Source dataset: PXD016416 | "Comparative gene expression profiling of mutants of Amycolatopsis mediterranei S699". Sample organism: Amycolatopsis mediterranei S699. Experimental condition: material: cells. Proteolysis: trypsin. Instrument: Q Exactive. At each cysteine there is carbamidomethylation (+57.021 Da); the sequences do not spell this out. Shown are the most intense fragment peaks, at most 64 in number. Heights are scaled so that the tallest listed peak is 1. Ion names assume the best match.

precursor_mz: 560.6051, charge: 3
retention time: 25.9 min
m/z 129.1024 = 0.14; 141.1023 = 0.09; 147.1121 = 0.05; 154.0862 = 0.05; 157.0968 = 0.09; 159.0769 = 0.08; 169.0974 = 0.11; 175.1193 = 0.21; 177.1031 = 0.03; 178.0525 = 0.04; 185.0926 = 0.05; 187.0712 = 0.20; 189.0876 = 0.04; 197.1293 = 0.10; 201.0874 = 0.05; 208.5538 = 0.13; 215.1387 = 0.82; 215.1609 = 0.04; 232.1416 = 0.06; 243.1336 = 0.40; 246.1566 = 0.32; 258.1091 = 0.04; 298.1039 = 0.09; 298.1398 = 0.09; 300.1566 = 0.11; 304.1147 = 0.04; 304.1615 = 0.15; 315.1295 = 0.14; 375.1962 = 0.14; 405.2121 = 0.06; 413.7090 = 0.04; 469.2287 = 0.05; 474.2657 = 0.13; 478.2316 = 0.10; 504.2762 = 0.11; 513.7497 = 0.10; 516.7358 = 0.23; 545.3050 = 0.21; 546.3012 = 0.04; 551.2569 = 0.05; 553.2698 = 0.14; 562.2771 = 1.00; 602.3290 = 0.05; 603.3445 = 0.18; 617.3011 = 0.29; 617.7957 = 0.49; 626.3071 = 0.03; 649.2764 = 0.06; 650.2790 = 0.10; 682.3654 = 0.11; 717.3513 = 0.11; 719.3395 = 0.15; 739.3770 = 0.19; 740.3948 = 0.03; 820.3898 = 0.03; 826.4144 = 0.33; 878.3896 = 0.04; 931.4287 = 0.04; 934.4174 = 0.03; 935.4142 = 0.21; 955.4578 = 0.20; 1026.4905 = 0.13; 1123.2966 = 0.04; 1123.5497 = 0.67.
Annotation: [(175.1193, "y1"), (246.1566, "y2"), (375.1962, "y3"), (474.2657, "y4"), (545.3050, "y5"), (682.3654, "y6"), (739.3770, "y7"), (826.4144, "y8"), (413.7090, "y8²⁺"), (955.4578, "y9"), (478.2316, "y9²⁺"), (1026.4905, "y10"), (513.7497, "y10²⁺"), (1123.5497, "y11"), (562.2771, "y11²⁺"), (626.3071, "y12²⁺"), (719.3395, "y14²⁺"), (243.1336, "b2"), (300.1566, "b3"), (469.2287, "y9-H2O²⁺"), (553.2698, "y11-H2O²⁺"), (617.3011, "y12-H2O²⁺"), (617.7957, "y12-NH3²⁺"), (215.1387, "a2"), (141.1023, "PA-CO internal"), (159.0769, "EG-CO internal"), (169.0974, "PA internal"), (187.0712, "EG internal"), (201.0874, "AE internal"), (258.1091, "EQ internal"), (298.1398, "PAE internal"), (315.1295, "GEQ internal")]
Sequence: LEGEQPAESGHAVEAR (secure, 99%)
PTMs: none
Formula: C69H110N22O27
Mass error: +1.4 ppm
Backbone bonds with an ion: 14 of 15
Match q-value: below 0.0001
Source protein: biotin carboxylase (RAM_21220, A0A9R0NY31)
Protein's organism: Amycolatopsis mediterranei
Residues whose order the peaks leave open: L1-E2